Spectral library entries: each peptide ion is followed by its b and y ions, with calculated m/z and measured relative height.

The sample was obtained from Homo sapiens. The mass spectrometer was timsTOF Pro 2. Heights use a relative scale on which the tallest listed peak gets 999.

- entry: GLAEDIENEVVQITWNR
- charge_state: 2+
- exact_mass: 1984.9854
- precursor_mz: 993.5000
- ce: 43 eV
m/z	Relative	Ion
289.1619	149	y2
475.2412	716	y3
486.2195	135	b5
576.2889	661	y4
599.3035	999	b6
689.3729	540	y5
728.3461	635	b7
817.4315	459	y6
842.3890	149	b8
916.4999	297	y7
1015.5684	472	y8
1070.5000	297	b10
1144.6110	770	y9
1169.5685	405	b11
1258.6538	661	y10
1297.6271	446	b12
1387.6964	500	y11
1410.7111	864	b13

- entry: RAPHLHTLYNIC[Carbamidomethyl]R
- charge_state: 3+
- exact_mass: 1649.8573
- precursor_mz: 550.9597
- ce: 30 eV
m/z	Relative	Ion
356.7037	999	b6^2+
407.2276	424	b7^2+
448.2337	443	y3
462.2572	528	b4
538.7689	584	y8^2+
545.3013	434	b9^2+
562.2766	245	y4
575.3412	829	b5
602.3227	320	b10^2+
663.8404	226	y10^2+
712.4001	94	b6
725.3399	631	y5
813.4478	207	b7
838.4240	94	y6
939.4717	500	y7
1076.5305	245	y8

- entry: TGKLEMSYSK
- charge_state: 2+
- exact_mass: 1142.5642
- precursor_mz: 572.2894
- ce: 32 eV
m/z	Relative	Ion
234.1448	557	y2
287.1714	493	b3
397.2082	341	y3
400.2554	303	b4
484.2402	329	y4
529.2980	480	b5
615.2807	936	y5
660.3385	253	b6
744.3232	961	y6
747.3705	354	b7
857.4073	999	y7
985.5023	139	y8
997.4659	253	b9

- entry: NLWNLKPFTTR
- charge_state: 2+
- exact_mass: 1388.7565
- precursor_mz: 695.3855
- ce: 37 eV
m/z	Relative	Ion
414.2136	230	b3
528.2565	96	b4
621.3355	999	y5
641.3406	125	b5
749.4305	403	y6
862.5145	624	y7
866.4883	298	b7
976.5574	739	y8
1162.6367	519	y9

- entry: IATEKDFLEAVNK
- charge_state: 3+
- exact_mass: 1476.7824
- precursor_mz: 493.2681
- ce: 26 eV
m/z	Relative	Ion
261.1557	295	y2
360.2242	591	y3
431.2613	788	y4
532.2928	619	y9^2+
560.3038	999	y5
596.8140	591	y10^2+
647.3379	788	y11^2+
673.3879	676	y6
682.8564	971	y12^2+
820.4564	900	y7
935.4833	366	y8
1063.5782	155	y9

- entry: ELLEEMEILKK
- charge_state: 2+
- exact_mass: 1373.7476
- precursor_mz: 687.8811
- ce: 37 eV
m/z	Relative	Ion
243.1339	999	b2
485.2606	213	b4
761.4590	164	y6
890.5016	164	y7
1019.5442	377	y8
1132.6282	868	y9
1245.7123	426	y10

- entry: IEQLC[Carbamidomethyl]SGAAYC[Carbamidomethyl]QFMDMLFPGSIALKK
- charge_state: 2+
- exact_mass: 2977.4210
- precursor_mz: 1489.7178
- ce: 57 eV
m/z	Relative	Ion
371.1925	490	b3
459.3289	568	y4
813.5193	999	y8
960.5877	666	y9
1381.5875	215	b12

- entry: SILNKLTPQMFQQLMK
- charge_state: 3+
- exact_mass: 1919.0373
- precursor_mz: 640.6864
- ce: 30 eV
m/z	Relative	Ion
575.7910	999	y9^2+
637.3523	162	b11^2+
647.3545	137	y5
669.4294	287	b6
770.4771	287	b7
794.4229	549	y6
803.9258	375	y13^2+
860.4678	674	y14^2+
925.4634	350	y7
995.5884	275	b9
1053.5220	150	y8
1150.5747	150	y9
1251.6224	262	y10

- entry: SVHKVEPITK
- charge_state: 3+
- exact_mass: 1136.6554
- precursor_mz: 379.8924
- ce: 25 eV
m/z	Relative	Ion
248.1605	130	y2
276.1686	116	b5^2+
294.1736	75	y5^2+
324.1666	242	b3
361.2445	95	y3
389.2163	201	b7^2+
445.7584	215	b8^2+
452.2616	133	b4
458.2973	999	y4
551.3300	266	b5
587.3399	95	y5
680.3726	133	b6
686.4083	130	y6
777.4254	37	b7
814.5033	92	y7
890.5094	112	b8